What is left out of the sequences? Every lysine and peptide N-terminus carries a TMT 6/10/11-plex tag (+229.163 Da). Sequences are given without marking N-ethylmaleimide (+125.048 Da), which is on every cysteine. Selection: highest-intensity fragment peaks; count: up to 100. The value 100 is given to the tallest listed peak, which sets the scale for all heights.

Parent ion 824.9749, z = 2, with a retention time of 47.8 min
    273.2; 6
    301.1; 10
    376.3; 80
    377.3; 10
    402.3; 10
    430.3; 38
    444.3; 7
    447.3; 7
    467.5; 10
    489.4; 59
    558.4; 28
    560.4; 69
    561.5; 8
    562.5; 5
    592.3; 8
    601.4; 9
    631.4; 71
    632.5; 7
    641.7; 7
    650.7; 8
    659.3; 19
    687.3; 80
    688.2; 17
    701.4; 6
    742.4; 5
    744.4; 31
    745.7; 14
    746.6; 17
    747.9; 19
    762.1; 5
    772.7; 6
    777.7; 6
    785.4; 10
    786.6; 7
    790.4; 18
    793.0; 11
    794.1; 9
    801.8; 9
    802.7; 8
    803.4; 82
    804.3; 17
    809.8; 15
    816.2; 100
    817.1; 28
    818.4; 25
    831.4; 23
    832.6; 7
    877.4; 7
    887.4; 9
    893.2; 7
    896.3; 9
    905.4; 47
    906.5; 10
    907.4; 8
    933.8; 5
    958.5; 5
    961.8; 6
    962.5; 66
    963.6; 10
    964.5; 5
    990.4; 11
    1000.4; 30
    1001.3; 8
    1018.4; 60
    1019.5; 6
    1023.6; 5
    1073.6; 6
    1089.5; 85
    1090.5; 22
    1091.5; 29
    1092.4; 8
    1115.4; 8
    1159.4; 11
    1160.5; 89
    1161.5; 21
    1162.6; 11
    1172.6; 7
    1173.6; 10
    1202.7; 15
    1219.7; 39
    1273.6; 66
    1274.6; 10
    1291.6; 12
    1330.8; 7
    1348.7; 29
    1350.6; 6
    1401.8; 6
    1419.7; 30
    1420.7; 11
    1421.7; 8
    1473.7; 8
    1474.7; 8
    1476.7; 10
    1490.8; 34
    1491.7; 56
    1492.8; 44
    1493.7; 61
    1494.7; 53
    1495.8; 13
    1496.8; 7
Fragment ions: 376.3 = y(1), 489.4 = y(2), 560.4 = y(3), 631.4 = y(4), 744.4 = y(5), 831.4 = y(6), 962.5 = y(7), 1091.5 = y(8), 1219.7 = y(9), 1348.7 = y(10), 301.1 = b(1), 430.3 = b(2), 558.4 = b(3), 687.3 = b(4), 818.4 = b(5), 905.4 = b(6), 1018.4 = b(7), 1089.5 = b(8), 1160.5 = b(9), 1273.6 = b(10), 1073.6 = y(8)-H2O, 1202.7 = y(9)-NH3, 1330.8 = y(10)-H2O, 887.4 = b(6)-H2O, 1000.4 = b(7)-H2O, 273.2 = a(1), 402.3 = a(2), 659.3 = a(4), 790.4 = a(5), 877.4 = a(6), 990.4 = a(7), 816.2 = precursor-H2O++, 377.3 = y(1) isotope, 561.5 = y(3) isotope, 632.5 = y(4) isotope, 688.2 = b(4) isotope, 832.6 = y(6) isotope, 906.5 = b(6) isotope, 963.6 = y(7) isotope, 1001.3 = b(7)-H2O isotope, 1019.5 = b(7) isotope, 1090.5 = b(8) isotope, 1092.4 = y(8) isotope, 1161.5 = b(9) isotope, 1274.6 = b(10) isotope
Possible sequences:
* AEQEMSLAALK (0.99)
Modified residues: only the fixed ones | Molecular formula: C66[13C]8H127N15[15N]2O22S | Intensity explained: 64% | Protein's organism: Mus musculus | Neutral mass: 1647.935 Da

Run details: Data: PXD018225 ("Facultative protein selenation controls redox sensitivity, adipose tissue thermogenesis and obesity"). The sample under study is from Mus musculus. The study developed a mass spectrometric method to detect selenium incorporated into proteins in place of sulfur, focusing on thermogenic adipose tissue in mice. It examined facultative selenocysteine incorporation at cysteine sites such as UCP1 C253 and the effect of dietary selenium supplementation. The peptides result from digestion with trypsin. Instrument and fragmentation method: LTQ Orbitrap Velos, CID. Fragment masses are of low resolution, good to about 0.5 m/z.